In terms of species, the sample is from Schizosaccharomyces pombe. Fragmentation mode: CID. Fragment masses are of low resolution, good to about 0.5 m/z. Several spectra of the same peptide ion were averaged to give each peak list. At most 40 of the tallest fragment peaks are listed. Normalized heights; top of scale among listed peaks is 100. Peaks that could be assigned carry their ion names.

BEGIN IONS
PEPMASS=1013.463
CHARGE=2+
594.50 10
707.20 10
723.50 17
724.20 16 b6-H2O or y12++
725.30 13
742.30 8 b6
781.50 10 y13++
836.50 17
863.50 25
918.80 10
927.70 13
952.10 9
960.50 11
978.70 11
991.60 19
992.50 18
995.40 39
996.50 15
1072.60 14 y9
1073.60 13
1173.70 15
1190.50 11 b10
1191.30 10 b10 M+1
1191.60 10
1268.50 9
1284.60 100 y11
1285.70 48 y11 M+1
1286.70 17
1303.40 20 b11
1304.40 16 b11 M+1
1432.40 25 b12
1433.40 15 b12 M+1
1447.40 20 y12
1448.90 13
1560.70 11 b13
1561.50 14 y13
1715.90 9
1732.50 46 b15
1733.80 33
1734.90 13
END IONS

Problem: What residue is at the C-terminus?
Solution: K = lysine.

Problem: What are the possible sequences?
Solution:
1. TAEYNYPDHVIEQGDFK (confident)

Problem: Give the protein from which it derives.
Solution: Translation initiation factor rli1 (rli1, O60102), residues 348 to 364.

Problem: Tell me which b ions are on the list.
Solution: b6, b10, b11, b12, b13 and b15.

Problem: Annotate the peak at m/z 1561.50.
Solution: It is y13 at m/z 1561.50: the last 13 residues (NYPDHVIEQGDFK), charge 1+.